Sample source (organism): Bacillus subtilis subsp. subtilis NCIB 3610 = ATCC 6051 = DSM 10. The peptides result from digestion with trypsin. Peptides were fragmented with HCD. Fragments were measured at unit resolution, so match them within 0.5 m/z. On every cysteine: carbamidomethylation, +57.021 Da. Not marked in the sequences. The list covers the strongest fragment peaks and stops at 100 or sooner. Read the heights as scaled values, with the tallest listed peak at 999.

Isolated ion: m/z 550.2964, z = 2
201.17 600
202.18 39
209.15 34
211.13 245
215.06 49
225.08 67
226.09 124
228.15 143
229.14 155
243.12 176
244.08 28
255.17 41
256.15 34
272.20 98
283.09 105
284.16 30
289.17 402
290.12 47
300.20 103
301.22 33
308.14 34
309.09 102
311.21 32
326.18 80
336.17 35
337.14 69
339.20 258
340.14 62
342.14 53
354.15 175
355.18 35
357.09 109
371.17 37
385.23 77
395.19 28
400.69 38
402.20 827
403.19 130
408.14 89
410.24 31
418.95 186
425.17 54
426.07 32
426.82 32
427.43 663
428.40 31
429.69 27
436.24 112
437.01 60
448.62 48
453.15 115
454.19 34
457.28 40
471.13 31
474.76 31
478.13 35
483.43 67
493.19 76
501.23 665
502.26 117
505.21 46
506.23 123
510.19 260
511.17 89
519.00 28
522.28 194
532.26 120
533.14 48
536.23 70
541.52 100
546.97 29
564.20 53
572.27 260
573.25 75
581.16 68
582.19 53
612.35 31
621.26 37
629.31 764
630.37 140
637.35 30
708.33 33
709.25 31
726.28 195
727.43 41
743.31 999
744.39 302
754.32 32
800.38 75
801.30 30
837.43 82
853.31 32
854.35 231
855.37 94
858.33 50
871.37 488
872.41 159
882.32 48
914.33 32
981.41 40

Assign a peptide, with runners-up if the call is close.
EVQNGAVINR (99%)

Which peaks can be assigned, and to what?
289.17 y2; 402.20 y3; 501.23 y4; 572.27 y5; 629.31 y6; 743.31 y7; 871.37 y8; 436.24 y8(2+); 229.14 b2; 357.09 b3; 471.13 b4; 854.35 y8-17; 211.13 b2-18; 453.15 b4-18; 510.19 b5-18; 581.16 b6-18; 201.17 a2; 541.52 precursor-18(2+); 403.19 y3+i; 502.26 y4+i; 573.25 y5+i; 630.37 y6+i; 744.39 y7+i; 855.37 y8-17+i; 872.41 y8+i